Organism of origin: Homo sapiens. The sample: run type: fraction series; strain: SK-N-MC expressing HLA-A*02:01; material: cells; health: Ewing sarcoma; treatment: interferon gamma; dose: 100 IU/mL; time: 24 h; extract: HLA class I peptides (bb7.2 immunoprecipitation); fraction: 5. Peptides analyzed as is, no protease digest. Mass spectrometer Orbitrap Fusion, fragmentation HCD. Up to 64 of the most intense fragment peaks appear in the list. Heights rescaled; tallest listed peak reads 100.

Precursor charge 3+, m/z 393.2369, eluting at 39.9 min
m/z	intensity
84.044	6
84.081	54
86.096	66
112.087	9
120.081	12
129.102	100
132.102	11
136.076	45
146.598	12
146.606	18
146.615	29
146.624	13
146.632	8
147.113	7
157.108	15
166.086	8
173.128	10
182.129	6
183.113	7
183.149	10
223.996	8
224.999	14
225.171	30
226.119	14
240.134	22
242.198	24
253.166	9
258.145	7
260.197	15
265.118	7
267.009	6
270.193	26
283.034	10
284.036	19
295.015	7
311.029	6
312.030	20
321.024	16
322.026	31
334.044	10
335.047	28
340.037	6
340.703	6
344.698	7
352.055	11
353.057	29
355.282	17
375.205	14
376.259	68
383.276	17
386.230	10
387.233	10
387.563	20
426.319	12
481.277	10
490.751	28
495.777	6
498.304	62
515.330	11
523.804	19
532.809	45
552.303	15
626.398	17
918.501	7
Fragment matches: 86.096 imm L/I, 498.304 b4, 84.081 imm K-NH3, 136.076 imm Y, 270.193 b2, 242.198 a2, 387.563 precursor-NH3+++, 523.804 b8++, 626.398 b5, 355.282 a3, 383.276 b3, 552.303 y4, 260.197 y2, 132.102 y1, 481.277 b4-NH3, 387.233 precursor-H2O+++, 386.230 b6-H2O++, 253.166 b2-NH3, 112.087 imm R-NH3, 918.501 b7, 340.703 y5++, 84.044 imm E-H2O
Putative IDs:
#1 RIIDKYEKI (almost certain)
Chemical formula: C54H92N14O15
Precursor error: +1.9 ppm
Matched intensity: 39%
Measured neutral mass: 1176.689 Da
Order taken from the database: R1-I2, Y6-E7